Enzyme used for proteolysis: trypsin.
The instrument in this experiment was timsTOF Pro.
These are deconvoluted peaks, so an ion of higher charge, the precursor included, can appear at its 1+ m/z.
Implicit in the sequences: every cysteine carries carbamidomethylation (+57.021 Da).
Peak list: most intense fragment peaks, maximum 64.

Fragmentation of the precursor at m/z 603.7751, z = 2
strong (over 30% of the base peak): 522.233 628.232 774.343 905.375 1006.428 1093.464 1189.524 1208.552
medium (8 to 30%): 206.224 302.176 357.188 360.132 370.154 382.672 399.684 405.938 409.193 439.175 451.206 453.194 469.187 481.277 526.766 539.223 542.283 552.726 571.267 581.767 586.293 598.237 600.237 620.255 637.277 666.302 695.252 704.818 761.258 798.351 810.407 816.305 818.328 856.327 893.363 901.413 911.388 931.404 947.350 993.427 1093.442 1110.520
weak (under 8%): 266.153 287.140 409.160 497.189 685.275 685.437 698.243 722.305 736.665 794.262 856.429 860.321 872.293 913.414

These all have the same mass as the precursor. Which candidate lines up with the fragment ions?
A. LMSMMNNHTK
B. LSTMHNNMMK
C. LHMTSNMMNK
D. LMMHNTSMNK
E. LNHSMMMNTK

Result: B, LSTMHNNMMK.

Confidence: firm
Interpreted peaks: 302.176 = b3; 360.132 = internal-NNM; 370.154 = internal-TMH; 399.684 = b7²⁺; 409.193 = y3; 453.194 = y7²⁺; 620.255 = y5-NH3; 637.277 = y5; 666.302 = b6-H2O; 774.343 = y6; 798.351 = b7; 905.375 = y7; 911.388 = b8-H2O; 1006.428 = y8; 1093.464 = y9